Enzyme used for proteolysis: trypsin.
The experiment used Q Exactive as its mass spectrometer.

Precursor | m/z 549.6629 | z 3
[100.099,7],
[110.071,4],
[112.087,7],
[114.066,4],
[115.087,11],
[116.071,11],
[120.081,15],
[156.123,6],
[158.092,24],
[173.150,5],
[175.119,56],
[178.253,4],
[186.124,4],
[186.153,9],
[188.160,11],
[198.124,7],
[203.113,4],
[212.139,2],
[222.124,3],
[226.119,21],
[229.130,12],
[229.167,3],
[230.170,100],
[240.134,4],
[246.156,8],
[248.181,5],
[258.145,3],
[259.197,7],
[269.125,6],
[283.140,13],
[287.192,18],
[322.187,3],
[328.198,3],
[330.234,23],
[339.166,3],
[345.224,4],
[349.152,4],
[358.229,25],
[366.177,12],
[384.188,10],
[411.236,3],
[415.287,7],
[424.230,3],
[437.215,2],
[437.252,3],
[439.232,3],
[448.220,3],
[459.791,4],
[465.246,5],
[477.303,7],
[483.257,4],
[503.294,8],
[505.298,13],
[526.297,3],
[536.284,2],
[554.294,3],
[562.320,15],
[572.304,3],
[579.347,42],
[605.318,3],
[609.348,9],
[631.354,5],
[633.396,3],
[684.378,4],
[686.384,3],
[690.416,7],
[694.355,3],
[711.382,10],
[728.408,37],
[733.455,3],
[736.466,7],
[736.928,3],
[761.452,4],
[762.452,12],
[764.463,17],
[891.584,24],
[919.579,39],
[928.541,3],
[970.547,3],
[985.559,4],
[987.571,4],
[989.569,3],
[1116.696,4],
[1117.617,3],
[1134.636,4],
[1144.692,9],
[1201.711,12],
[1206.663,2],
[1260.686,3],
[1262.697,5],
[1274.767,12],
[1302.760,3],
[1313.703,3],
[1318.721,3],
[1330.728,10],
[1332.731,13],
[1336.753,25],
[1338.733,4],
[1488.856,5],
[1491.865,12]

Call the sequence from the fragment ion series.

Precursor at m/z 549.6629 and 3+, hence neutral mass 1645.967 Da.

From a start of water plus a proton (19.018), the y ions read from the C-terminal end:
y1 175.119: +156.101 = R
y2 246.156: +71.037 = A
y3 345.224: +99.068 = V
y5 503.294: +158.070 = a gap consistent with A + S, or G + T
y6 631.354: +128.060 = Q
y7 728.408: +97.054 = P
Last y -> MH+ (whole peptide): 918.57 = a gap, not read here

b series | from N-terminus | start H+ (1.007):
b1 287.192: +286.185 = G with the terminal +229.16
b2 358.229: +71.037 = A
b3 505.298: +147.069 = F
b4 562.320: +57.022 = G
b5 919.579: +357.259 = K(+229.16)
b7 1144.692: +225.113 = a gap consistent with P + Q
b8 1201.711: +57.019 = G
b9 1302.760: +101.049 = T
From: last b ion; to: whole peptide (MH+ - H2O); difference: 326.20 = a gap, not read here

Matched peptide: [+229.1629]-GAFGK[+229.1629]PQGTVAR. Calculated mass: 1645.967 Da.

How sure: 99%
Peak labels:
y1 +R: 175.119
y2 +A: 246.156
y3 +V: 345.224
y5 +GT: 503.294
y6 +Q: 631.354
y7 +P: 728.408
b1 +[+229.1629]-G: 287.192
b2 +A: 358.229
b3 +F: 505.298
b4 +G: 562.320
b5 +K[+229.1629]: 919.579
b7 +PQ: 1144.692
b8 +G: 1201.711
b9 +T: 1302.760
y1-NH3: 158.092
y2-NH3: 229.130
y3-NH3: 328.198
y7-NH3: 711.382
a1: 259.197
a2: 330.234
a3: 477.303
a5: 891.584
a7: 1116.696
a9: 1274.767
int GTV-H2O: 240.134
int GTV: 258.145
int PQG: 283.140
int PQGT: 384.188
int PQGTV: 483.257
int PQGTVA: 554.294
int AFGK[+229.1629]: 633.396
R-NH3 immonium: 112.087
F immonium: 120.081
cleaved tag: 230.170